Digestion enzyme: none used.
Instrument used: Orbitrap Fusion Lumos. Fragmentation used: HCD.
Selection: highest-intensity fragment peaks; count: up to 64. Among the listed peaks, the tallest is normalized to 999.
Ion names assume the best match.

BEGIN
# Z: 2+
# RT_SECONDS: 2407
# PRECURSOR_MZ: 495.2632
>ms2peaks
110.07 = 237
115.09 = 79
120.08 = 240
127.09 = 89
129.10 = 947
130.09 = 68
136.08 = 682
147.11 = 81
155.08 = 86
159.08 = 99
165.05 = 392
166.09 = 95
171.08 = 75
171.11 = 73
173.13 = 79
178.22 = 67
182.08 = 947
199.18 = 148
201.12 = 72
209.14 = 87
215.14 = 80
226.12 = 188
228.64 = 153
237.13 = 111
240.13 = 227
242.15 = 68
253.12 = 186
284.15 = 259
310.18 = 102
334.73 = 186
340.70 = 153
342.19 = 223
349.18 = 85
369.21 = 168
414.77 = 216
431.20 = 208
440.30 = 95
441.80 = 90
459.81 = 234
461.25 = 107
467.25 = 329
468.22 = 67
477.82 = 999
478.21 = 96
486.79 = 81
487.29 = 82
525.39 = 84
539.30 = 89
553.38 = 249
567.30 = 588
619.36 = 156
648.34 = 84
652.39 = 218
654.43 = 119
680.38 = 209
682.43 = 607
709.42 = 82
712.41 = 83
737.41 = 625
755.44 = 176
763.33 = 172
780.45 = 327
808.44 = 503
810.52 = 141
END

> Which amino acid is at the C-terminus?
Y, that is, tyrosine.

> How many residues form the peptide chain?
The peptide is 9 residues long.

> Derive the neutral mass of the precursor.
Mass (neutral) 988.512 Da, computed as (m/z − 1.00728) × 2.

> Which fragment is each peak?
182.08 (y1) | 253.12 (y2) | 648.34 (y6) | 342.19 (b3) | 567.30 (b5) | 284.15 (b5^2+) | 680.38 (b6) | 340.70 (b6^2+) | 737.41 (b7) | 369.21 (b7^2+) | 808.44 (b8) | 539.30 (a5) | 652.39 (a6) | 709.42 (a7) | 780.45 (a8) | 242.15 (int(LGA)) | 136.08 (immonium Y)

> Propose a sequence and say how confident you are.
RANPQLGAY
How sure: 98%
Runners-up: nothing close

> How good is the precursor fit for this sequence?
Error +2.8 ppm vs. calculated m/z 495.2618.

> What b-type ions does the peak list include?
b3, b5, b6, b7 and b8.

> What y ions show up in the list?
y1, y2 and y6.